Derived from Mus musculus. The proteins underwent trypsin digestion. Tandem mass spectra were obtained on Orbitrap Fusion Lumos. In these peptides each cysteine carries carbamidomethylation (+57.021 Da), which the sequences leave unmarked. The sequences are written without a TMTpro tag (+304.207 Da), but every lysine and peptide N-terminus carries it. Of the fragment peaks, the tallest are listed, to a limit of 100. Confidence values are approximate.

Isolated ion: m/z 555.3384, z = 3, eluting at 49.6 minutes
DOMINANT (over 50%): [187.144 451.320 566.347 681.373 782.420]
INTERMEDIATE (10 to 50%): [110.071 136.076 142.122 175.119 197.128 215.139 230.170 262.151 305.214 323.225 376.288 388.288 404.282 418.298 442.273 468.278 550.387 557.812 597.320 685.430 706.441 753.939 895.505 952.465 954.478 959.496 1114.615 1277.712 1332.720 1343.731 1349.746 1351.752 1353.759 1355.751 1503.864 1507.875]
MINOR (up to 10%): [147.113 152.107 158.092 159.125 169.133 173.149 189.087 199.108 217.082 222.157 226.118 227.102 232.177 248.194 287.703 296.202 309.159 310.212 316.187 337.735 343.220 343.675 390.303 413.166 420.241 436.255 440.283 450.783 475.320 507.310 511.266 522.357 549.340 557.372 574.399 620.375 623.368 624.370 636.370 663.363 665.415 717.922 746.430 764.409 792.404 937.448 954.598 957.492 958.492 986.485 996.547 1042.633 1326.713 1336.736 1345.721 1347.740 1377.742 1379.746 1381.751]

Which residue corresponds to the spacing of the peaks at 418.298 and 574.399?
Gap of 156.101 observed, consistent with residue mass 156.101 for arginine (R).

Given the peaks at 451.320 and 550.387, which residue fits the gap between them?
Gap 99.067: valine (V), residue mass 99.068.

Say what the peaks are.
mz,ion
451.320,y1
305.214,cleaved tag
1114.615,b7
557.812,b7(2+)
418.298,b1
550.387,y2
685.430,b3-NH3
287.703,b2(2+)
557.372,b2-NH3
390.303,a1
574.399,b2
665.415,y3
343.220,b3-NH3(2+)

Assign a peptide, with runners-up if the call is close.
IRQPEADVK 98%

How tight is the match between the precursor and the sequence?
Error +1.2 ppm vs. calculated m/z 555.3377.

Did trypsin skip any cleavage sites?
After R2; 1 in total.

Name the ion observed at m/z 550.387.
That peak, m/z 550.387, is y2: the last 2 residues (VK), charge 1+.